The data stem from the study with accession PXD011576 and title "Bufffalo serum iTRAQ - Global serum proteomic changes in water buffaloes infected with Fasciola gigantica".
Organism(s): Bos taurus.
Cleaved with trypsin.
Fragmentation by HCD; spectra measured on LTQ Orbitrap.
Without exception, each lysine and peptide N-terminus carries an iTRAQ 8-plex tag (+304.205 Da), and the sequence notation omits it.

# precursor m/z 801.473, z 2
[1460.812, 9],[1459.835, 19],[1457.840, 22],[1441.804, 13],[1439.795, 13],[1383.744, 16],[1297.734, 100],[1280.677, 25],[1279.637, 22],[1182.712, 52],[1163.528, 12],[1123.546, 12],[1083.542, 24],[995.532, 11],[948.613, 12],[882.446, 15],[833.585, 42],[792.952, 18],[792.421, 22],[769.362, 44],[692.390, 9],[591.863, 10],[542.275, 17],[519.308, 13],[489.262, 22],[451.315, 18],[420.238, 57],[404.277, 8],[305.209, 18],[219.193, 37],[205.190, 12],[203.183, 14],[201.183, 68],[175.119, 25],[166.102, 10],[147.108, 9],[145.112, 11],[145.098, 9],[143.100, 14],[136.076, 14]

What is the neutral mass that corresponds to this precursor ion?
1600.931 Da, obtained as 2 × (m/z − 1.00728).

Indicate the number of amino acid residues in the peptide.
8 amino acid residues.

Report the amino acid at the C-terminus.
R, arginine.

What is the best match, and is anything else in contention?
DSFDIIKR, probability 99%

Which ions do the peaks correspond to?
175.119 = y1 | 305.209 = intact tag | 420.238 = b1 | 489.262 = b2-H2O | 591.863 = y7(2+) | 769.362 = b4 | 792.952 = prec-NH3(2+) | 833.585 = y4 | 882.446 = b5 | 948.613 = y5 | 995.532 = b6 | 1182.712 = y7

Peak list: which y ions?
y1, y4, y5 and y7.